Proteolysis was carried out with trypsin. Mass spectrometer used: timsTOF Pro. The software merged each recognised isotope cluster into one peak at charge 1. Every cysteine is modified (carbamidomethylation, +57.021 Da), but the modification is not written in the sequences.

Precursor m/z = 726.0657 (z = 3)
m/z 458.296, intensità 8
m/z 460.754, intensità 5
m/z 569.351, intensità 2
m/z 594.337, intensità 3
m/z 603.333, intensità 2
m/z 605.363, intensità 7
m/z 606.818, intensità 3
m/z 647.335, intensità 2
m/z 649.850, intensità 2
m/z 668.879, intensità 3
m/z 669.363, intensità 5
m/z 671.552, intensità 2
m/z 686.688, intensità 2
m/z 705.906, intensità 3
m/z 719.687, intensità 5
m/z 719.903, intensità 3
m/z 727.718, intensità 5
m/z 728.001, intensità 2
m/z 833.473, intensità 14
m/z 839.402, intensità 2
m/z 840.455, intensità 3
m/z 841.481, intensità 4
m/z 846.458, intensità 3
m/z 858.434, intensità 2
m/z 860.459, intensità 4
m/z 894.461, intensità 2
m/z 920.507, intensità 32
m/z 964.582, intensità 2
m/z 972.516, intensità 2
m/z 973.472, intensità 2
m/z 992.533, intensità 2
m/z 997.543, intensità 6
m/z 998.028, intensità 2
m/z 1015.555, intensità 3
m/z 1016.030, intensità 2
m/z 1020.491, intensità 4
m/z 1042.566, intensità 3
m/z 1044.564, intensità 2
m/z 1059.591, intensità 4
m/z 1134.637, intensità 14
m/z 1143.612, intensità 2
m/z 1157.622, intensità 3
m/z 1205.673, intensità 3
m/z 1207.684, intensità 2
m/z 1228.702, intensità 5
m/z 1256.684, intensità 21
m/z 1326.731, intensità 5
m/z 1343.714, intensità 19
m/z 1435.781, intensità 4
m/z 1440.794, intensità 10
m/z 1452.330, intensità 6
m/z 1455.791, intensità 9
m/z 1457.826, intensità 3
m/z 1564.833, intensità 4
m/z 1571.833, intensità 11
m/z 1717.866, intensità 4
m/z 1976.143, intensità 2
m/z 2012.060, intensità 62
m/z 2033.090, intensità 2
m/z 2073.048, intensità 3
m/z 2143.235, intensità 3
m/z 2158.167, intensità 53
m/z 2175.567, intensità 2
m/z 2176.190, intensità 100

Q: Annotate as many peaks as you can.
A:
y4	458.296
y5	605.363
y7	833.473
y8	920.507
y8(2+)	460.754
y9	1134.637
y10	1205.673
y10(2+)	603.333
y12	1435.781
y13	1564.833
b9	1042.566
b10	1256.684
b11	1343.714
b13	1571.833
b17(2+)	1015.555
y10-H2O(2+)	594.337
b12-H2O(2+)	719.903
b17-H2O	2012.060
parent	2176.190

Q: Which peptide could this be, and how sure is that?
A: LKQEIEVMAK[+86.0368]SIDFPLTK
How sure: 90%

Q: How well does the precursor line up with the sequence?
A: Compared with the calculated m/z (726.0693), the error amounts to -5.0 ppm.

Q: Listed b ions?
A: b9, b10, b11, b13 and b17.